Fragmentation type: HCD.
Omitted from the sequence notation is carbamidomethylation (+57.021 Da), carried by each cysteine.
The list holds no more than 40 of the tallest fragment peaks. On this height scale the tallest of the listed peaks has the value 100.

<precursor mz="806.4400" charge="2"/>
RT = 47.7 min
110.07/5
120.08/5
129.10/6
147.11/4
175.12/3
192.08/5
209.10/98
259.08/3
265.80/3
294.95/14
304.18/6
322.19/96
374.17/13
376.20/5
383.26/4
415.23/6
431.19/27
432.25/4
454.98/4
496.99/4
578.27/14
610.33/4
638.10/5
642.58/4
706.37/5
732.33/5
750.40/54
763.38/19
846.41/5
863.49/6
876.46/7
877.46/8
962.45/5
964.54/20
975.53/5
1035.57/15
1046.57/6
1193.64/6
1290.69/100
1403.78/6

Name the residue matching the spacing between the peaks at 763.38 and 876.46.
gap=113.08; residue=leucine or isoleucine (L/I); residue mass=113.08

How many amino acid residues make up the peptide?
Length: 15 residues.

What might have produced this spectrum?
AHLPFAVIGSTEELK, 0.90

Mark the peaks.
y1: 147.11
y6: 706.37
y7: 763.38
y8: 876.46
y9: 975.53
y10: 1046.57
y11: 1193.64
y12: 1290.69
y13: 1403.78
b2: 209.10
b3: 322.19
y1-H2O: 129.10
b3-H2O: 304.18
int. PFAV: 415.23
imm(H): 110.07
imm(F): 120.08

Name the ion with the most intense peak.
m/z 1290.69 is due to y12, that is, the last 12 residues (PFAVIGSTEELK), charge 1+.

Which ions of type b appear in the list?
b2 and b3.

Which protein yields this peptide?
Septin-6 (SEPTIN6, Q14141), residues 231 to 245.